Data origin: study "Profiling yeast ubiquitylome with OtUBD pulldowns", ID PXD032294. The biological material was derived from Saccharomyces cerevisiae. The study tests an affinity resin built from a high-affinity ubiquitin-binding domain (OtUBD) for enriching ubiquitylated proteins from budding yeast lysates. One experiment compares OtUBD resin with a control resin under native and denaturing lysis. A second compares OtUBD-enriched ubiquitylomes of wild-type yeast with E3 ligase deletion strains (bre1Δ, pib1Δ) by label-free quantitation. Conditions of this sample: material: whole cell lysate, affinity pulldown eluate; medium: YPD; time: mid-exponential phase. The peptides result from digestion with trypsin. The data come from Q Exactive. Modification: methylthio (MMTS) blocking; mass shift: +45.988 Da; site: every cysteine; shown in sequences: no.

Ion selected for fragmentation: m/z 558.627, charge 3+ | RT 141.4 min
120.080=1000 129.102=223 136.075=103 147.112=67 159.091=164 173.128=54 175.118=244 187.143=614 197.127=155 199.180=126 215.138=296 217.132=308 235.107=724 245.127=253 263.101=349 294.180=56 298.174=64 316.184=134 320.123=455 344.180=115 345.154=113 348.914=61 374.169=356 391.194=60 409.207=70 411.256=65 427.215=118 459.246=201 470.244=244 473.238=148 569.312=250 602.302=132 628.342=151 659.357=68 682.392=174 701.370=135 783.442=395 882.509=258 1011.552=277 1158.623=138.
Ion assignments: 175.12 (y1+ +R) | 470.24 (y4+ +SAH) | 569.31 (y5+ +V) | 682.39 (y6+ +I) | 783.44 (y7+ +T) | 882.51 (y8+ +V) | 1011.55 (y9+ +E) | 1158.62 (y10+ +F) | 628.34 (y11++ +P) | 263.10 (b2+ +DF) | 320.12 (b3+ +G) | 235.11 (a2+) | 187.14 (internal-TI-CO) | 197.13 (internal-VP) | 215.14 (internal-TI) | 217.13 (internal-PF-CO) | 245.13 (internal-PF) | 374.17 (internal-PFE) | 473.24 (internal-VPFE) | 120.08 (Imm-F)
Sequence: DFGVPFEVTIVSAHR (prob. 0.99)
Chemical formula: C77H116N20O22
Monoisotopic mass: 1672.8573 Da
Matched intensity: 76%
Bonds covered: 11 of 14
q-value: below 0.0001
Protein: Phosphoribosylaminoimidazole carboxylase (ADE2, P21264)
Residues: 427-441
Order taken from the database: D1-F2, S12-H14